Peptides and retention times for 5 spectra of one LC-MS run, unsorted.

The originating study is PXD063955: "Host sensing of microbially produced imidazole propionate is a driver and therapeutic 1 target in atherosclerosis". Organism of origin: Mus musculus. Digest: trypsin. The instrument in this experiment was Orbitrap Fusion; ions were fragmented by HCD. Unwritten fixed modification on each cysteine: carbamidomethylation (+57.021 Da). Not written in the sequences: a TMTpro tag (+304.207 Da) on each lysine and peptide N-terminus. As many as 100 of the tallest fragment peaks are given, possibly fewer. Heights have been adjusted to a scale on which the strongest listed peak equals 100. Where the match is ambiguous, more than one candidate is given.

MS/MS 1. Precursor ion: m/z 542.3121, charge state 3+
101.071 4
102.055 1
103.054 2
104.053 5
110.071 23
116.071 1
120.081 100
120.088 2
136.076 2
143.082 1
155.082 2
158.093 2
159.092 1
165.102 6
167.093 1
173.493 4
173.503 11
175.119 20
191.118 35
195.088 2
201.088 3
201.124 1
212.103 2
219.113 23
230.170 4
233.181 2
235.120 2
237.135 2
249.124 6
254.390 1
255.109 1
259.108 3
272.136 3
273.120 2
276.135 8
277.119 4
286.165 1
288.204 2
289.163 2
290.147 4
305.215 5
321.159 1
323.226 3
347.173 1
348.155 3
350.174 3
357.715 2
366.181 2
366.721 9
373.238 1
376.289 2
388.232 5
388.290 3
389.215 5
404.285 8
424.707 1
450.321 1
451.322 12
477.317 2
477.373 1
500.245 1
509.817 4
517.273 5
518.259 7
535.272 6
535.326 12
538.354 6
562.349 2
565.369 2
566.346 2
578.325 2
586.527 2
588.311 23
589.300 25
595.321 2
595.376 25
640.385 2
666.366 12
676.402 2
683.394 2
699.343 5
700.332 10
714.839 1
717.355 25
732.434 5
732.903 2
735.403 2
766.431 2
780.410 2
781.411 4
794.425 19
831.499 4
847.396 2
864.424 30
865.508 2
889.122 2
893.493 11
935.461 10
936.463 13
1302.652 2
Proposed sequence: VMMQVHGSK
Conf.: near certain
Marked peaks:
101.071  imm. Q
104.053  imm. M
110.071  imm. H
305.215  tag ion
357.715  y4-H2O++
366.721  y4++
376.289  a1
404.285  b1
451.322  y1
535.326  b2
538.354  y2
595.376  y3
666.366  b3
732.434  y4
766.431  a4
794.425  b4
831.499  y5
893.493  b5
RT (min): 93.8

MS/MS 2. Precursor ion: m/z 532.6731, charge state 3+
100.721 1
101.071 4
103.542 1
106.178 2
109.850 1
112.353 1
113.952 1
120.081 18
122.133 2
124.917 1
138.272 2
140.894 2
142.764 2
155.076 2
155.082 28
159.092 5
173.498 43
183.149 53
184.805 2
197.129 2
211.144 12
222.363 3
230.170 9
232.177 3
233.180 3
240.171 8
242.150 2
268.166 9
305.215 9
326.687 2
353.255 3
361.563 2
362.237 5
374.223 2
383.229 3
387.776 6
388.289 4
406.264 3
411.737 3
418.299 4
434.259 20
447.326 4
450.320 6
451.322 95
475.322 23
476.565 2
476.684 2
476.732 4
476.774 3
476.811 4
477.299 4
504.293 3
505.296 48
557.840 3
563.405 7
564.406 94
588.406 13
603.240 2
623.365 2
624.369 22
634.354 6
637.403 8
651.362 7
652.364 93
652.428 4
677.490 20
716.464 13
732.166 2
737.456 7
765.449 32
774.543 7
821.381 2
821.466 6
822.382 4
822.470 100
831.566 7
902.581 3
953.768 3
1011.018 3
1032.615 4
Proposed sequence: EAFLGPILK
Conf.: near certain
Marked peaks:
120.081  imm. F
155.082  GP internal
183.149  PI-CO internal
211.144  PI internal
268.166  LGP internal
305.215  tag ion
387.776  y4++
406.264  a1
434.259  b1
451.322  y1
477.299  a2
505.296  b2
564.406  y2
624.369  a3
634.354  b3-H2O
652.364  b3
677.490  y3
737.456  a4
765.449  b4
774.543  y4
822.470  b5
831.566  y5
1032.615  b7
RT (min): 253.9

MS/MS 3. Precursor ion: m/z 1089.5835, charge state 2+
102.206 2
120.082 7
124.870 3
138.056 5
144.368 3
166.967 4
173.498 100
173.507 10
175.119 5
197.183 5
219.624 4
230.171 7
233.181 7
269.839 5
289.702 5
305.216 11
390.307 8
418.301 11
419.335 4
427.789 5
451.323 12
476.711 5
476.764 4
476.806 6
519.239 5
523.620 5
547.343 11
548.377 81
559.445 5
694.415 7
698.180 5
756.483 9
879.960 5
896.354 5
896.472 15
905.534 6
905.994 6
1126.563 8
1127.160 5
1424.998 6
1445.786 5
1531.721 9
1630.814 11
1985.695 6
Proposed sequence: LEFSDETFGSNVPK
Conf.: near certain
Marked peaks:
120.082  imm. F
305.216  tag ion
390.307  a1
418.301  b1
451.323  y1
547.343  b2
548.377  y2
694.415  b3
896.472  b5
905.534  y6
1126.563  b7
1531.721  b11
1630.814  b12
RT (min): 216.3

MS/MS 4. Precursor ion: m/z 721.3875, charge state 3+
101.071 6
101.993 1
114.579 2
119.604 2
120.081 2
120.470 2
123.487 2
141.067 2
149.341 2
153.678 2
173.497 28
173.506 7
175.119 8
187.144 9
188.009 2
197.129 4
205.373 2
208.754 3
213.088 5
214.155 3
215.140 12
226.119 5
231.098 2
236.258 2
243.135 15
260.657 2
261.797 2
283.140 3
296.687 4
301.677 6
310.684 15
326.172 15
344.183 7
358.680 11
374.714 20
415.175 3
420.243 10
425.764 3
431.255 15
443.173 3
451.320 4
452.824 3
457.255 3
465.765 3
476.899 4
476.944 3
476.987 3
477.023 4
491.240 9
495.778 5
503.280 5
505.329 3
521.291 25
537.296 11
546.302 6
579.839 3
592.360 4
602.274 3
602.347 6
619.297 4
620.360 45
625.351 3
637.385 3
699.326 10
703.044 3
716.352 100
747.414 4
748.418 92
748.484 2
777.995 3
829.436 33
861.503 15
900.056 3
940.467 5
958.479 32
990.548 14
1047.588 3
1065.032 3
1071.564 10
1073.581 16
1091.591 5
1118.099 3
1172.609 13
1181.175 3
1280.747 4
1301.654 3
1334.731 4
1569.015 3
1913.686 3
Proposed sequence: DTVQLETLELPQGCVR
Conf.: near certain
Marked peaks:
101.071  imm. Q
175.119  y1
187.144  TL-CO internal
197.129  TL-H2O internal
213.088  ET-H2O internal
215.140  TL internal
226.119  PQ internal
231.098  ET internal
243.135  LE internal
283.140  PQG internal
326.172  LET-H2O internal
344.183  LET internal
358.680  y6++
420.243  b1
443.173  PQGC internal
491.240  y4
503.280  b2-H2O
521.291  b2
592.360  a3
602.274  y5-NH3
602.347  b3-H2O
619.297  y5
620.360  b3
699.326  y6-NH3
716.352  y6
748.418  b4
829.436  y7
861.503  b5
940.467  y8-H2O
958.479  y8
990.548  b6
1071.564  y9
1073.581  b7-H2O
1091.591  b7
1172.609  y10
1301.654  y11
RT (min): 202.5

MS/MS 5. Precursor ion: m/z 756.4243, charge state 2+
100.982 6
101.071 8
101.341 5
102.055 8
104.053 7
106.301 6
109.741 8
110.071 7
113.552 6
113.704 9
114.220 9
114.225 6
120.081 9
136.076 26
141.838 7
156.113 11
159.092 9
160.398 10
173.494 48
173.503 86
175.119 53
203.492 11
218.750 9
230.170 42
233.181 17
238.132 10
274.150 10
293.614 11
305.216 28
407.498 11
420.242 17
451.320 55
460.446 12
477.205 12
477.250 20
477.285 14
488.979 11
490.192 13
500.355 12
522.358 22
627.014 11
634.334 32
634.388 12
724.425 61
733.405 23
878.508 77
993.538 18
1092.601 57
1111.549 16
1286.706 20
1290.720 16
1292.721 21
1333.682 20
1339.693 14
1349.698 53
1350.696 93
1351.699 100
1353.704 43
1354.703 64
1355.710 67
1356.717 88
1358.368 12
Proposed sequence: DVDVYSQILR
Conf.: near certain
Marked peaks:
101.071  imm. Q
136.076  imm. Y
175.119  y1
305.216  tag ion
420.242  b1
634.334  b3
733.405  b4
878.508  y7
993.538  y8
1092.601  y9
1111.549  b7
RT (min): 182.3